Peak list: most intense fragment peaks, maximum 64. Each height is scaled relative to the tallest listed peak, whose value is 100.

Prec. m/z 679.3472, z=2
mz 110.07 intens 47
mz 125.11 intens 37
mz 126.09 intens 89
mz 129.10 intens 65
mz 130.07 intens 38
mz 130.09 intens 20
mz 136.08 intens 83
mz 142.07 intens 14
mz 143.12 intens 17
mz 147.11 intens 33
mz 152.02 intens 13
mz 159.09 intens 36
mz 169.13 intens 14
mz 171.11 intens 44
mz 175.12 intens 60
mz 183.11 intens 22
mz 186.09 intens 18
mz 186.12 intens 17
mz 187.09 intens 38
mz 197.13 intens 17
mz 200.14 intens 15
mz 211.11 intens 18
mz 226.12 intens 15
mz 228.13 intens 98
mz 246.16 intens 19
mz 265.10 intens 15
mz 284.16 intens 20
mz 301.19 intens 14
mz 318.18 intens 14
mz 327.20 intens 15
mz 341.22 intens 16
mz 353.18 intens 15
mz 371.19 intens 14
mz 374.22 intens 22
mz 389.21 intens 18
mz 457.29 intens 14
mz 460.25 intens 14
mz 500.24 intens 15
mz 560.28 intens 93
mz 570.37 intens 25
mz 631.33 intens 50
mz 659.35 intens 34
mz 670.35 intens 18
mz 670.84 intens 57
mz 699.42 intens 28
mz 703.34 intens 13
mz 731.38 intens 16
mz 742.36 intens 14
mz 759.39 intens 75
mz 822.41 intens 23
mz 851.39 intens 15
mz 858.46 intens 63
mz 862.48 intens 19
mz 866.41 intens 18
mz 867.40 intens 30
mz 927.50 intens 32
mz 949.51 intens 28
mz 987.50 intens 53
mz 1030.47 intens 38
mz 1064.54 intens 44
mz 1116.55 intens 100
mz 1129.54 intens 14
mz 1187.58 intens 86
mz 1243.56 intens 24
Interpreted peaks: [(175.12, "y1"), (374.22, "y3"), (631.33, "y5"), (759.39, "y6"), (858.46, "y7"), (987.50, "y8"), (1116.55, "y9"), (1187.58, "y10"), (171.11, "b1"), (371.19, "b3"), (500.24, "b4"), (742.36, "y6-NH3"), (353.18, "b3-H2O"), (143.12, "a1"), (670.35, "precursor-H2O++"), (670.84, "precursor-NH3++"), (159.09, "imm(W)")]
Matches:
  (+42.01)-KAEEVQAWAQR, fairly high
Elemental formula: C59H92N18O19
Matched intensity: 35%
Bond coverage: 8 of 10
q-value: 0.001
Organism: Homo sapiens
Observed mass: 1356.680 Da
Order not fixed by the main ion series: A7-W8, A9-Q10

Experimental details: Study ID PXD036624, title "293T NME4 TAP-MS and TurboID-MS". The biological source of the sample is Homo sapiens. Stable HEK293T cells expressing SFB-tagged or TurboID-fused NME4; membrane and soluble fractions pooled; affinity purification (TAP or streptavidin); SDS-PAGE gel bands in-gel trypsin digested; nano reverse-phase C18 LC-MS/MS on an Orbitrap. The sample: strain: HEK293T; material: cells; treatment: bait: NME4. The protease used was trypsin. Instrument = Q Exactive HF; fragmentation = HCD.